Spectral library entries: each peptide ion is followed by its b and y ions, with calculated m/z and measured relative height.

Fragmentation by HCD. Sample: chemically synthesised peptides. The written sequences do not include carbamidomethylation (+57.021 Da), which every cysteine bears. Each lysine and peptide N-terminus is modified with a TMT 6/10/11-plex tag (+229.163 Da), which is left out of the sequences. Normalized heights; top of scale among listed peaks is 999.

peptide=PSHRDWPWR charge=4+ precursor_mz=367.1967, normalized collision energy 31
175.119	370	y1+
229.629	110	y3++
236.477	50	b4+++
274.819	150	b5+++
276.161	30	b3++
336.845	100	b6+++
351.511	20	y7+++
354.211	60	b4++
361.198	500	y2+
411.725	999	b5++
414.255	100	b2+
458.251	400	y3+
504.764	120	b6++
526.762	90	y7++
551.314	20	b3+
570.278	50	y8++
644.330	80	y4+
759.357	20	y5+

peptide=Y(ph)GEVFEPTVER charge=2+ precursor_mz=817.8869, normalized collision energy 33
175.119	789	y1+
304.162	140	y2+
403.230	80	y3+
473.200	200	b1+
504.278	20	y4+
530.221	50	b2+
601.330	999	y5+
659.264	280	b3+
730.373	150	y6+
758.332	290	b4+
877.441	160	y7+
905.401	200	b5+
976.510	100	y8+
1034.443	500	b6+
1105.552	10	y9+
1162.574	80	y10+
1232.544	10	b8+
1331.612	10	b9+
1460.655	80	b10+

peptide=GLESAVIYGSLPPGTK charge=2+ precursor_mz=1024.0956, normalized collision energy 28
376.276	70	y1+
400.276	30	b2+
529.318	80	b3+
534.345	30	y3+
616.350	20	b4+
631.398	70	y4+
687.387	100	b5+
728.450	999	y5+
786.456	250	b6+
841.534	80	y6+
899.540	250	b7+
928.567	50	y7+
985.588	150	y8+
1062.603	150	b8+
1119.625	40	b9+
1148.651	160	y9+
1206.657	120	b10+
1261.735	90	y10+
1319.741	280	b11+
1360.804	30	y11+
1431.841	20	y12+
1518.873	30	y13+